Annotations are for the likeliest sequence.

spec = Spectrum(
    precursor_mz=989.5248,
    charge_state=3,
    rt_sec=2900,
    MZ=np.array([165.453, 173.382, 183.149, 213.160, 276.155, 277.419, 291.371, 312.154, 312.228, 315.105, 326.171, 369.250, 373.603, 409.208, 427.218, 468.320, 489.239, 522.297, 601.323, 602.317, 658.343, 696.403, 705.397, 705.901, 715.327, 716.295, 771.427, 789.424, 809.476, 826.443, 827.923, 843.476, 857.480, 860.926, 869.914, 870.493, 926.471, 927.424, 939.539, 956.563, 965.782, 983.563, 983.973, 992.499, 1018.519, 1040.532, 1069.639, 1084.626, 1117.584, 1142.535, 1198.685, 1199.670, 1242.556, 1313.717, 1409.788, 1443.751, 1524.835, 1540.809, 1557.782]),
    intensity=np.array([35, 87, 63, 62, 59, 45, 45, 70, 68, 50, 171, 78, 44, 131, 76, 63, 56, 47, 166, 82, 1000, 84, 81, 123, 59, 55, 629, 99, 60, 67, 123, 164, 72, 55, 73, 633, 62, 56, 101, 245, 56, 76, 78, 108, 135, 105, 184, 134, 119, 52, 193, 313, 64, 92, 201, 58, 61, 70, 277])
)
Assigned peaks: y2 +EK 276.16, y5 +PEV 601.32, y6 +G 658.34, y7 +I 771.43, y8 +V 870.49, y9 +L 983.56, y10 +T 1084.63, y11 +D 1199.67, y13 +PI 1409.79, y13(2+) 705.40, y14 +D 1524.84, b2 +IV 213.16, b3 +V 312.23, b4 +G 369.25, b5 +V 468.32, b7 +NN 696.40, b8 +F 843.48, b9 +I 956.56, b10 +L 1069.64, b11 +E 1198.69, b12 +D 1313.72, b14 +ED 1557.78, b8-17 826.44, b9-17 939.54, DPI internal 326.17, PIDT internal 427.22, y13(2+) isotope 705.90
Best hit: IVVGVNNFILEDEDPIDTLVIGPEVEK
ID confidence: near certain, 99%
Runners-up: none close
Mods: none; Monoisotopic mass: 2965.5536 Da; Precursor mass error: -0.3 ppm; Matched intensity: 70%; Bonds covered: 20 of 26; Precursor neutral mass: 2965.553 Da

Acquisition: Source species: Ferrimicrobium acidiphilum DSM 19497. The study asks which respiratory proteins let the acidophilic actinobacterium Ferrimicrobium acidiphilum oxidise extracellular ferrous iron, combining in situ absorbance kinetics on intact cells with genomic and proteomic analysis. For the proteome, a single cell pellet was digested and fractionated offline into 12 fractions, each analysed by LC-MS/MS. Recorded for this sample: strain: DSM 19497; material: cells. Peptides were produced with trypsin as the protease. These are HCD spectra acquired on Orbitrap Fusion.